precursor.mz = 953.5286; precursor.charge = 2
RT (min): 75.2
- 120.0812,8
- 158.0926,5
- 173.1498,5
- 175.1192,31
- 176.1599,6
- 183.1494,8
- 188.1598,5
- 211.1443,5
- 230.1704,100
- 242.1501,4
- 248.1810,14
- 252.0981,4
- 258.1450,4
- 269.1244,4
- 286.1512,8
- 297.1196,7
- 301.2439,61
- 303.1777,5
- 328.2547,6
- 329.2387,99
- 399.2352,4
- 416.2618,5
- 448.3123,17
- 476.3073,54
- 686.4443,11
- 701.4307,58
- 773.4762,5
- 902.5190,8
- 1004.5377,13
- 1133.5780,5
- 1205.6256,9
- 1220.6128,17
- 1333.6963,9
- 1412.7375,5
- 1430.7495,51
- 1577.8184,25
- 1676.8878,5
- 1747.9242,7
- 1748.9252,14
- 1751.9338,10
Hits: {"[+229.1629]-VFPLSESTDATLLQR": 0.99}
Modified residues: a TMT 6/10/11-plex tag on the N-terminus | Theoretical neutral mass: 1905.0410 Da | Error: +0.8 ppm | Explained intensity: 87% | Cleavages seen: 10 of 14 | Protein: YbjN domain-containing protein (Synpcc7942_1412, Q31NC7) | Residues whose order the peaks leave open: S7-D9, A10-L12
Assigned peaks: 120.08 -> Imm-F | 158.09 -> y1-NH3 | 175.12 -> y1 | 183.15 -> internal PL-CO | 211.14 -> internal PL | 230.17 -> whole tag | 242.15 -> internal LQ | 286.15 -> y2-NH3 | 301.24 -> a1 | 303.18 -> y2 | 329.24 -> b1 | 399.24 -> y3-NH3 | 416.26 -> y3 | 448.31 -> a2 | 476.31 -> b2 | 686.44 -> b4 | 701.43 -> y6 | 773.48 -> b5 | 902.52 -> b6 | 1004.54 -> y9 | 1133.58 -> y10 | 1205.63 -> b9 | 1220.61 -> y11 | 1333.70 -> y12 | 1412.74 -> y13-H2O | 1430.75 -> y13 | 1577.82 -> y14

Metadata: Sample from Synechococcus elongatus PCC 7942 = FACHB-805. Experimental condition: strain: PCC 7942. The protease here was trypsin. The mass spectrometer was Q Exactive HF.